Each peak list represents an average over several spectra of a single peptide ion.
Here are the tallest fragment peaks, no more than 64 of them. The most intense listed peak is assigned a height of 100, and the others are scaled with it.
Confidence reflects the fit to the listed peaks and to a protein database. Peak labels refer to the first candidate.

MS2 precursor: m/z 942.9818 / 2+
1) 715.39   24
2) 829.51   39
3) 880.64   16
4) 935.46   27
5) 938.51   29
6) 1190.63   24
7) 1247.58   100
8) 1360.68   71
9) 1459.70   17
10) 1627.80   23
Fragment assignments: {"1247.58": "y11+", "1360.68": "y12+", "938.51": "y8+", "1190.63": "y10+", "1627.80": "y15+", "1459.70": "y13+"}
Top candidate: EKPAVLGHDEAAYSKNR
ID confidence: good
Lower-ranked matches: n/a
Mods: none
Elemental formula: C81H129N25O27
Calculated monoisotopic mass: 1883.9490 Da
Matched intensity: 71%
From protein: Peptidoglycan-associated lipoprotein (pal, P0A912)
Taxon: Escherichia coli

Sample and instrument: Organism(s): Escherichia coli. Fragmentation type: HCD. Fragment m/z values are accurate only to about 0.5.